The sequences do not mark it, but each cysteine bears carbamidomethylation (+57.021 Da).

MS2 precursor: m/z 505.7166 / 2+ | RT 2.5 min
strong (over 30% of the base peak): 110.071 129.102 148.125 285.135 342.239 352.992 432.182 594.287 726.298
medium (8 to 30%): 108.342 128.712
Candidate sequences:
1) FHNNCYR (0.90)
Formula: C43H59N15O12S; Monoisotopic mass: 1009.4188 Da; Mass error: -0.2 ppm; Cleavages seen: 2 of 6; Order taken from the database: N3-R7
Assigned peaks:
m/z 110.071: immonium H
m/z 285.135: b2
m/z 432.182: y6++
m/z 726.298: y5

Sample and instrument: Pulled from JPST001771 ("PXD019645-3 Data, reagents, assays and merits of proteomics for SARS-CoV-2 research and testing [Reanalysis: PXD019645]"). Conditions of this sample: material: cells. Digested with trypsin. Mass spectrometer: Orbitrap Fusion Lumos.